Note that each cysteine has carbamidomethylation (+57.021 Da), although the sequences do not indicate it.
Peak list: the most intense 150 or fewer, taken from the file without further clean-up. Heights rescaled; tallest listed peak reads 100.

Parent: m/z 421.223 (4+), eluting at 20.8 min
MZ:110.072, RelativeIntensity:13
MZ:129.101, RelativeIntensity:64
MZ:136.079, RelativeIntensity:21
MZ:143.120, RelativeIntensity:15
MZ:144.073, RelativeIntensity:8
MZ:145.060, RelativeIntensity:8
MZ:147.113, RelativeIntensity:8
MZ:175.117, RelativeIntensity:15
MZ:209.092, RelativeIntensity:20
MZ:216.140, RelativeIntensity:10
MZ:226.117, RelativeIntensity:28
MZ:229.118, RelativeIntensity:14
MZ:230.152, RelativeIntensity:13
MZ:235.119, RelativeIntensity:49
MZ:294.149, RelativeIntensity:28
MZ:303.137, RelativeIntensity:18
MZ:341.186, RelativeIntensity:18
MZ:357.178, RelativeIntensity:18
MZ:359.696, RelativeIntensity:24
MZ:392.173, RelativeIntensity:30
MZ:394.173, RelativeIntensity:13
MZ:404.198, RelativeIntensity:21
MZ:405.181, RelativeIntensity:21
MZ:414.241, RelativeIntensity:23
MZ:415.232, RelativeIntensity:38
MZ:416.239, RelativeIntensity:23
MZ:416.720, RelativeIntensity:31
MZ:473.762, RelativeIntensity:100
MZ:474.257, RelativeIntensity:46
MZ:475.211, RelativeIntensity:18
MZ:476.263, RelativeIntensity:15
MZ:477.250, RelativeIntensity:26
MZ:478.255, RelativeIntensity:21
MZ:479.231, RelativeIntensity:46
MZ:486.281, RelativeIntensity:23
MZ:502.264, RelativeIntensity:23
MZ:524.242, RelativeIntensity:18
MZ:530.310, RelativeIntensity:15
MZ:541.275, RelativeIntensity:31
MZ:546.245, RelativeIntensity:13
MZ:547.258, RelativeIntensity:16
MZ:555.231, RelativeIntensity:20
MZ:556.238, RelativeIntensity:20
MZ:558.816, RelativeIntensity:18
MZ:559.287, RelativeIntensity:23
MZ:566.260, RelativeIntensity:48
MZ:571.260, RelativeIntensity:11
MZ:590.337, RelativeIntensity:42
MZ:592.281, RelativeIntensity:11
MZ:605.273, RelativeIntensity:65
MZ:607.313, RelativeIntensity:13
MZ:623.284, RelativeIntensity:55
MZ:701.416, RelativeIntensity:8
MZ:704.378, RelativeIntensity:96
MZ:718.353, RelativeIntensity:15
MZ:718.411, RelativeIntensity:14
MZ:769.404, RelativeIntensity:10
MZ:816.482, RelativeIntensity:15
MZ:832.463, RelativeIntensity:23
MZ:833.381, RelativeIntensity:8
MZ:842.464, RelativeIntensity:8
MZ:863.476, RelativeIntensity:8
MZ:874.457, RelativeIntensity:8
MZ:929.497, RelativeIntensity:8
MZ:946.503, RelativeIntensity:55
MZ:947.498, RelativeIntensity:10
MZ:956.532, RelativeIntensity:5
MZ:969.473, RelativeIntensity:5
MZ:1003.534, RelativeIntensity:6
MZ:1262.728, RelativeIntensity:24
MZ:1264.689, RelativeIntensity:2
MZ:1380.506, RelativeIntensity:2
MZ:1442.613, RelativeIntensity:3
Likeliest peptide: NKPHIQLDIGSGQM[Oxidation]K
Posterior probability: 0.99
Lower-ranked matches: none
Molecular formula: C71H120N22O23S
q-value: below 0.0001
Fragment annotation:
- y1, 147.113
- y2, 294.149
- y4, 479.231
- y5, 566.260
- y6, 623.284
- b4, 477.250
- b5, 590.337
- b6, 718.411
- b8, 946.503
- b8^2, 473.762
- b9^2, 530.310
- b10^2, 558.816
- y1-H2O, 129.101
- y2-CH4SO, 230.152
- y3-H2O, 404.198
- y3-NH3, 405.181
- y4-CH4SO, 415.232
- y5-CH4SO, 502.264
- y6-CH4SO, 559.287
- y6-H2O, 605.273
- y6-H2O^2, 303.137
- y7-H2O, 718.353
- y8-H2O, 833.381
- b2-NH3, 226.117
- b8-NH3, 929.497
- parent-H2O^4, 416.720
- int(GS), 145.060
- int(LD), 229.118
- int(PH), 235.119
- int(QLD), 357.178
- int(PHIQ), 476.263
- int(PHIQLD), 704.378
- imm H, 110.072
- y4-CH4SO M+1, 416.239
- b8 M+1, 947.498

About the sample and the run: Organism(s): Cyprinus carpio. Sample conditions: material: skin mucus; treatment: Ichthyophthirius multifiliis exposure by cohabitation; time: 1 day post-exposure; group: exposed 1 day. The digest was prepared with trypsin. MS/MS acquired on TripleTOF 5600.